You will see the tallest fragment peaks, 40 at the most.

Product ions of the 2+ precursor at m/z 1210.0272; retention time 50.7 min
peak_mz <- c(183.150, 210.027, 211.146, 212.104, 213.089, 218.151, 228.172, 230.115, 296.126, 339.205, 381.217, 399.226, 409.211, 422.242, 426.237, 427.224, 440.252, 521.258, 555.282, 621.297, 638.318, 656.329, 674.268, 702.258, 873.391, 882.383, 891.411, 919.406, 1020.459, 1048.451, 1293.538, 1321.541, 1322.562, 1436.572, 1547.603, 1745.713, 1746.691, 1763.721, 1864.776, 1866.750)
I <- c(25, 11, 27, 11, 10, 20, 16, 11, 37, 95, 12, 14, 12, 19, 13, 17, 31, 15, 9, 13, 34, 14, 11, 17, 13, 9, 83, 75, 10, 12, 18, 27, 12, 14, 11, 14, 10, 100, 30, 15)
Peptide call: ESPLQTPTEDGS[+27.9949]EEPGSETSDAK (prob. 0.20); or ESPLQTPTEDGSEEPGS[+27.9949]ETSDAK (prob. 0.20)
Precursor neutral mass: 2418.040 Da
Fragment matches, assuming the first: 218.151 y2, 521.258 y5, 891.411 y9, 1020.459 y10, 1321.541 y13, 1436.572 y14, 1763.721 y17, 1864.776 y18, 427.224 b4, 555.282 b5, 656.329 b6, 873.391 y9-H2O, 1547.603 y15-H2O, 1745.713 y17-H2O, 1746.691 y17-NH3, 296.126 b3-H2O, 409.211 b4-H2O, 638.318 b6-H2O, 399.226 a4, 183.150 internal-PL-CO, 211.146 internal-PL, 212.104 internal-QT-H2O, 230.115 internal-QT, 339.205 internal-PLQ, 426.237 internal-SPLQ, 440.252 internal-PLQT

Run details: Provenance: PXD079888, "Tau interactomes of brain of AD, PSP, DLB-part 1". The material is from Homo sapiens. The sample: material: postmortem brain; clinical group: progressive supranuclear palsy; treatment: pull-down with T18 anti-misfolded tau antibody. The peptides result from digestion with trypsin. Acquisition: HCD on Q Exactive.